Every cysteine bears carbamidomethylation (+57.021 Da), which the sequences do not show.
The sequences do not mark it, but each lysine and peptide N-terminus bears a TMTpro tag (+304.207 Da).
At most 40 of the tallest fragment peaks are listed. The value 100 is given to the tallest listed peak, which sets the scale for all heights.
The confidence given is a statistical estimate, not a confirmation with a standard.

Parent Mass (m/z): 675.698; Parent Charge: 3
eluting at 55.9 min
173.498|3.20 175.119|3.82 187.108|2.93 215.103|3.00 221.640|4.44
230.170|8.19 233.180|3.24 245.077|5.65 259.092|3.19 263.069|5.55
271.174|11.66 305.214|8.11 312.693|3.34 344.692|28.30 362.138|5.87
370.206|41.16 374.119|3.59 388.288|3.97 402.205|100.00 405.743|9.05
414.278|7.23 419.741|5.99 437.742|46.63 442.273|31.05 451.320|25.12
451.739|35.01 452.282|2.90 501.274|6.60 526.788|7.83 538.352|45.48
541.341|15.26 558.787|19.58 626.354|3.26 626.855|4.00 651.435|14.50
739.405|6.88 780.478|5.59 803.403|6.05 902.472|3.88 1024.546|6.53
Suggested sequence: HVM[Oxidation]DVVDEELSK 99%
Formula: C75[13C]14H147N17[15N]4O29S | Intensity explained: 74% | Bonds covered: 11 of 11 | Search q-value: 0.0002 | Species: Rattus norvegicus | Observed mass: 2024.072 Da | Order taken from the database: none
Assigned peaks:
173.498|3.20[unassigned] 175.119|3.82[unassigned] 187.108|2.93[internal DV-CO] 215.103|3.00[internal DV] 221.640|4.44[b1 2+]
230.170|8.19[unassigned] 233.180|3.24[unassigned] 245.077|5.65[internal DE] 259.092|3.19[internal EE] 263.069|5.55[internal M[Oxidation]D]
271.174|11.66[b2 2+] 305.214|8.11[whole tag] 312.693|3.34[unassigned] 344.692|28.30[b3 2+] 362.138|5.87[internal VM[Oxidation]D]
370.206|41.16[unassigned] 374.119|3.59[internal DEE] 388.288|3.97[unassigned] 402.205|100.00[b4 2+] 405.743|9.05[unassigned]
414.278|7.23[a1] 419.741|5.99[unassigned] 437.742|46.63[unassigned] 442.273|31.05[b1] 451.320|25.12[y1]
451.739|35.01[b5 2+] 452.282|2.90[unassigned] 501.274|6.60[b6 2+] 526.788|7.83[unassigned] 538.352|45.48[y2]
541.341|15.26[b2] 558.787|19.58[b7 2+] 626.354|3.26[unassigned] 626.855|4.00[unassigned] 651.435|14.50[y3]
739.405|6.88[b4-CH4SO] 780.478|5.59[y4] 803.403|6.05[b4] 902.472|3.88[b5] 1024.546|6.53[y6]

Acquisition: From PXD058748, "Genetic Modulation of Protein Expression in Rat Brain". The specimen is from Rattus norvegicus. The sample: material: whole brain. The digesting enzyme was trypsin. Acquisition details: instrument Orbitrap Fusion, fragmentation HCD.